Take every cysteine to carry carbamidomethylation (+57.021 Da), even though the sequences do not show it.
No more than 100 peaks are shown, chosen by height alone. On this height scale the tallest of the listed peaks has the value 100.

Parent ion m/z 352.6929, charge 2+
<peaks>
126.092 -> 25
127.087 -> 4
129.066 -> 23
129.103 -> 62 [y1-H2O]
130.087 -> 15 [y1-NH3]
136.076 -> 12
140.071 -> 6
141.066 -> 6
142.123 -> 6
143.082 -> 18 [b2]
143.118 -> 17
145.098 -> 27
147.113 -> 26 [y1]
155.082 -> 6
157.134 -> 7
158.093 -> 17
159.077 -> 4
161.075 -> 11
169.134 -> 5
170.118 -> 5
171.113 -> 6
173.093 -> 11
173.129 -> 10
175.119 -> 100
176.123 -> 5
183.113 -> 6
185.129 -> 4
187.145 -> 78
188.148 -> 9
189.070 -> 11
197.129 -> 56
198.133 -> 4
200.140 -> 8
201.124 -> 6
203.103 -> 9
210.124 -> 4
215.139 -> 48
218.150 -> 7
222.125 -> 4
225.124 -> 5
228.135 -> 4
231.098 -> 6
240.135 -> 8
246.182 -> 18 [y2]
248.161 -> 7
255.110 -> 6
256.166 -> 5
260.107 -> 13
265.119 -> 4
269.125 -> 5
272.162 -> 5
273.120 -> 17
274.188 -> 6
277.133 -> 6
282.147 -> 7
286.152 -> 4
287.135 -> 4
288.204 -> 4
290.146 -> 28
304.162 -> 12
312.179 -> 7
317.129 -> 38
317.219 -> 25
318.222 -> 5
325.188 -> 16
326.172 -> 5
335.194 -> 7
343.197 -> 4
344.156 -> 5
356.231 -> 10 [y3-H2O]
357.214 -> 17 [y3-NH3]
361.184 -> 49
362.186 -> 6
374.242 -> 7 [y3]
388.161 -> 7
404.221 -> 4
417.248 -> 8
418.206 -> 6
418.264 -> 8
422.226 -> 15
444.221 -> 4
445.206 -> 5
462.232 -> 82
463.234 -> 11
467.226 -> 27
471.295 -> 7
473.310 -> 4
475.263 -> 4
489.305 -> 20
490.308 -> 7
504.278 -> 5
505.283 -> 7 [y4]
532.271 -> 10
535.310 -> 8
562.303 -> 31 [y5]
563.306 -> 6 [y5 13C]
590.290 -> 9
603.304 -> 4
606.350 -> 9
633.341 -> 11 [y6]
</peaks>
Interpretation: AAGMQVK
Match confidence: very likely
Calculated monoisotopic mass: 703.3687 Da
Bonds covered: 6 of 6
Residues the ladder does not order: none
Another precursor seems to contribute: VAISSTK, charge 2, m/z 353.21; its peaks: 171.113 b2, 248.161 y2, 335.194 y3, 422.226 y4, 535.310 y5, 606.350 y6

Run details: Species of origin: Moorella thermoacetica ATCC 39073. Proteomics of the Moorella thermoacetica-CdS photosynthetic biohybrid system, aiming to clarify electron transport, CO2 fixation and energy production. Recorded for this sample: strain: ATCC 39073. The protein sample was treated with trypsin for digestion. The measurements used Orbitrap Fusion Lumos as the mass spectrometer and HCD for fragmentation.